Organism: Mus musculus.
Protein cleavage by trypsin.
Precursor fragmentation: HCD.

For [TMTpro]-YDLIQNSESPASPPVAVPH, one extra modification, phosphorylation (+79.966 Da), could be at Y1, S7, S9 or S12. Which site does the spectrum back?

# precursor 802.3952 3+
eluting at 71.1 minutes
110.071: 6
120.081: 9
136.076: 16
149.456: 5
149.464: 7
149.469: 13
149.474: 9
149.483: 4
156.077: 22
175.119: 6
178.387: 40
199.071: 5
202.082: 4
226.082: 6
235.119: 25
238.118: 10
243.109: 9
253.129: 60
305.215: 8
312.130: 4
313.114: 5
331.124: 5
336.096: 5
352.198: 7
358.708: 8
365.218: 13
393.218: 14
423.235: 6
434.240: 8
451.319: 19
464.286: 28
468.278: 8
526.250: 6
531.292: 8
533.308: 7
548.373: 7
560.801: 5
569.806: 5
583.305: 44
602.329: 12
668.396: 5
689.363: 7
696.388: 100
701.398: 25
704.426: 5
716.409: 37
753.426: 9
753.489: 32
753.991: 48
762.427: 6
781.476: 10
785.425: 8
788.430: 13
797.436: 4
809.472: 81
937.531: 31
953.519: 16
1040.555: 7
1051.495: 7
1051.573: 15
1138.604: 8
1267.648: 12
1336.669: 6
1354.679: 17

The assignment to S12 agrees with y10^2+ at 526.250, y10 at 1051.495 and b9 at 1354.679, while the assignment to S9 does not. It is S12, and not S7, that fits b7 at 1138.604, b8 at 1267.648 and b9 at 1354.679. ion(s): b2 at 583.305, b3 at 696.388 and b4 at 809.472 | fits: S12 | does not fit: Y1. With the modification at S12, the peptide reads [TMTpro]-YDLIQNSESPAS[Phospho]PPVAVPH.

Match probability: 99%
Matched peaks: y1 at 156.08, y2 at 253.13, y3 at 352.20, y4 at 423.24, y7 at 716.41, y7^2+ at 358.71, y10 at 1051.50, y10^2+ at 526.25, b1 at 468.28, b2 at 583.31, b3 at 696.39, b4 at 809.47, b5 at 937.53, b6 at 1051.57, b7 at 1138.60, b8 at 1267.65, b9 at 1354.68, y2-18 at 235.12, y8-98 at 785.43, y8-98^2+ at 393.22, y10-98 at 953.52, y11-98 at 1040.56, b9-18 at 1336.67, a3 at 668.40, a4 at 781.48, internal NS at 202.08, internal QN at 243.11, internal NSE-18 at 313.11, internal NSE at 331.12, internal PAS[Phospho] at 336.10, internal PPVA at 365.22, internal PPVAV at 464.29, immonium H at 110.07, immonium Y at 136.08, cleaved tag at 305.22